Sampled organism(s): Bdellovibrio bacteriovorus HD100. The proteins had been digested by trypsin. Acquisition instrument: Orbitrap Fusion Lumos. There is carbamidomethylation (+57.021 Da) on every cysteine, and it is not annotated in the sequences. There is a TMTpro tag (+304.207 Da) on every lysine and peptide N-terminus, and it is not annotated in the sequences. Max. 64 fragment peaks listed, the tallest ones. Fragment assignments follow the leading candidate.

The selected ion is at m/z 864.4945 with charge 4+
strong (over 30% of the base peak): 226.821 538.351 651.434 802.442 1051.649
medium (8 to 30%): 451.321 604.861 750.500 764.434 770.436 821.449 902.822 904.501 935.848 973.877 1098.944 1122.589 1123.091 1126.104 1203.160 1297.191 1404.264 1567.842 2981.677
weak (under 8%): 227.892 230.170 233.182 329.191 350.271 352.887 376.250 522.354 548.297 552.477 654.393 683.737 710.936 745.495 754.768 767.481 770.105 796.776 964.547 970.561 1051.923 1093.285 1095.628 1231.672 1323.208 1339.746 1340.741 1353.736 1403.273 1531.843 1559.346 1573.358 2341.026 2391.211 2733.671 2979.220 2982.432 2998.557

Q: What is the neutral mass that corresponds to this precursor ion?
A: The calculation (m/z − 1.00728) × 4 returns 3453.949 Da.

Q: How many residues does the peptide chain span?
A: Number of residues: 23.

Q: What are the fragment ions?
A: [(451.32, "y1 +K"), (538.35, "y2 +S"), (651.43, "y3 +L"), (750.50, "y4 +V"), (1051.65, "y7 +GMI"), (376.25, "b1 +A"), (548.30, "b3 +GD"), (604.86, "b6²⁺ +KVE"), (654.39, "b7²⁺ +V"), (710.94, "b8²⁺ +L"), (767.48, "b9²⁺ +I"), (1531.84, "y22-NH3²⁺")]

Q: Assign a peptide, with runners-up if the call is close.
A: AGDKVEVLIDRIENENGMIVLSK
Reliability: fairly confident, 90%
Not ruled out: none close

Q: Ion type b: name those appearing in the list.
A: b1, b3, b6, b7, b8 and b9.

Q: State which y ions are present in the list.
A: y1, y2, y3, y4 and y7.